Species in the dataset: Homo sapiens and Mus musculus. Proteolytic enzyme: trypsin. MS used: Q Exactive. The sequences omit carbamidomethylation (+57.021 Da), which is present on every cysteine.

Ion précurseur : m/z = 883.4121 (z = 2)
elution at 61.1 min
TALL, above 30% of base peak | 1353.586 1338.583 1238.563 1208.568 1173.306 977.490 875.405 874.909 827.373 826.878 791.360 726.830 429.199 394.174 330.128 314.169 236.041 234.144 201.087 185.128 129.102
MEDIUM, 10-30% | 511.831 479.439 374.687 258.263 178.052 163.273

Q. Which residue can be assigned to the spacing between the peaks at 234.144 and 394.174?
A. The spacing of 160.030 matches cysteine (C) with carbamidomethylation, whose residue mass is 160.031.

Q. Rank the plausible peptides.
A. IAEVDCTAERNICSK (prob. 99%)

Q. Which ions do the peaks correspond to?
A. [(129.102, "y1-H2O+"), (185.128, "b2+"), (201.087, "internal AE"), (234.144, "y2+"), (314.169, "b3+"), (394.174, "y3+"), (726.830, "y12++"), (791.360, "y13++"), (826.878, "y14++"), (827.373, "y14++ M+1"), (874.909, "precursor-NH3++"), (875.405, "precursor-NH3++ M+1"), (977.490, "y8+"), (1238.563, "y10+"), (1353.586, "y11+")]